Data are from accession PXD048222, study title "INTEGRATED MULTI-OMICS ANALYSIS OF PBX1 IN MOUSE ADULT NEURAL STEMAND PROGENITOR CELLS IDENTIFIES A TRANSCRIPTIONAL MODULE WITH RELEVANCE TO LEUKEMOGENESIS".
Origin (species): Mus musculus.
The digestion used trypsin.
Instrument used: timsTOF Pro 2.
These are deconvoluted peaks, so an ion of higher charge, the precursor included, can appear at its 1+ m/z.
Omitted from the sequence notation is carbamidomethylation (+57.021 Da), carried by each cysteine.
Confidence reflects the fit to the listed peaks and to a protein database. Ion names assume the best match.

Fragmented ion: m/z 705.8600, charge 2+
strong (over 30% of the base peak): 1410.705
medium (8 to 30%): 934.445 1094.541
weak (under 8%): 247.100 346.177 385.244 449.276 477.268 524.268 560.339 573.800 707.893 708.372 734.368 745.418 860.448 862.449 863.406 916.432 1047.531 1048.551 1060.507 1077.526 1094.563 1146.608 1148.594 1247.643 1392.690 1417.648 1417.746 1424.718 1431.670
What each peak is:
m/z 346.177: b3-H2O
m/z 449.276: a4
m/z 477.268: b4
m/z 524.268: y9²⁺
m/z 573.800: y10²⁺
m/z 734.368: y6
m/z 863.406: y7
m/z 916.432: y8-H2O
m/z 934.445: y8
m/z 1047.531: y9
m/z 1146.608: y10
m/z 1247.643: y11
m/z 1410.705: precursor
Top hit: YTVLAESKNEEK (99%)
Mods: none | Calculated monoisotopic mass: 1409.7038 Da | Intensity explained: 74% | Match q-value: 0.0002 | Protein: Splicing factor, suppressor of white-apricot homolog (Sfswap, Q3USH5) | Position in protein: 265-276 | Protein's organism: Mus musculus | Observed mass: 1409.705 Da | Order not fixed by the main ion series: S7-K12